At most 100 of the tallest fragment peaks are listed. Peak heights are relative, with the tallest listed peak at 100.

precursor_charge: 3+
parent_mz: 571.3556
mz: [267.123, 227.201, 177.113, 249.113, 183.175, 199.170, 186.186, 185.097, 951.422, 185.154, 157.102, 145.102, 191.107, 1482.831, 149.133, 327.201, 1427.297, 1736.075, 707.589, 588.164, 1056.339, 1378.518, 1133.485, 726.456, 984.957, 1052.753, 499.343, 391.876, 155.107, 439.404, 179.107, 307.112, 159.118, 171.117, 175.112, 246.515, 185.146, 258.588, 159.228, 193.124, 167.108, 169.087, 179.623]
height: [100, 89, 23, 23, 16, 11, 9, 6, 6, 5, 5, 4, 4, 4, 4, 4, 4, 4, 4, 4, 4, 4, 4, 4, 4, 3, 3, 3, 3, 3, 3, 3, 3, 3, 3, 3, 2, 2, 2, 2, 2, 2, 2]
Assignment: FLPALRRQLVVLMR (low, 60%)
Observed mass: 1711.045 Da
Fragment ions:
m/z 726.46: y12^2

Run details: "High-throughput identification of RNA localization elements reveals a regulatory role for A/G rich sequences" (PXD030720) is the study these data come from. Derived from Mus musculus. Experimental condition: material: RNA pull-down eluate from differentiated neuronal cell lysate; extract: desthiobiotinylated RNA affinity purification. The protein sample was treated with trypsin for digestion. The mass spectrometer was Q Exactive HF. Note that fragments of known charge are reported as if singly charged.